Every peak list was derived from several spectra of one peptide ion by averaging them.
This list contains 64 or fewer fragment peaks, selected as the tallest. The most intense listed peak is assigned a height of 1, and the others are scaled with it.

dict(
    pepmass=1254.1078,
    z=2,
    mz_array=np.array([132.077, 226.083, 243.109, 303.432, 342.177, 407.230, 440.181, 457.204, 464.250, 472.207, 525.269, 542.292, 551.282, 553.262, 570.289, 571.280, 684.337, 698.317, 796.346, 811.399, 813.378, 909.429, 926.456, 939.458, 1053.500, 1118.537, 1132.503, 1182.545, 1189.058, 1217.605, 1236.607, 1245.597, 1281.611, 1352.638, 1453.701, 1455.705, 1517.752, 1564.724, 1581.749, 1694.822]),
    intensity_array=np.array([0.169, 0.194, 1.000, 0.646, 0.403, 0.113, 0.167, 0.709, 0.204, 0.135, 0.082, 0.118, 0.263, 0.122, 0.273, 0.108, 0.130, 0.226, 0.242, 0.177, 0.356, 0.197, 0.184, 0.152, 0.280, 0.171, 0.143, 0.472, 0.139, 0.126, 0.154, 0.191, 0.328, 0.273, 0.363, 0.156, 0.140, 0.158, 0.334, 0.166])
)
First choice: NQVDINEIQTAVENQLM(ox)SGPYK
Reliability: 0.99
PTMs: oxidation on M17 | Theoretical neutral mass: 2506.2010 Da | Backbone bonds with an ion: 18 of 21 | From protein: Anaerobic ribonucleoside-triphosphate reductase (nrdD, P28903) | Residues: 54-75 | Taxon: Escherichia coli | Stretches of unproven order: N1-Q2, P20-K22
Peak annotations: 226.083 (b2-NH3); 243.109 (b2); 342.177 (b3); 407.230 (y3); 440.181 (b4-NH3); 457.204 (b4); 464.250 (y4); 472.207 (internal-DINE); 542.292 (a5); 551.282 (y5); 553.262 (b5-NH3); 570.289 (b5); 684.337 (b6); 698.317 (y6); 796.346 (b7-NH3); 811.399 (y7); 813.378 (b7); 909.429 (b8-NH3); 926.456 (b8); 939.458 (y8); 1053.500 (y9); 1118.537 (y10-CH4SO); 1182.545 (y10); 1217.605 (y11-CH4SO); 1245.597 (prec-NH3²⁺); 1281.611 (y11); 1352.638 (y12); 1453.701 (y13); 1517.752 (y14-CH4SO); 1564.724 (y14-NH3); 1581.749 (y14); 1694.822 (y15)

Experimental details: The sample originates from Escherichia coli. Method used for fragmentation: HCD.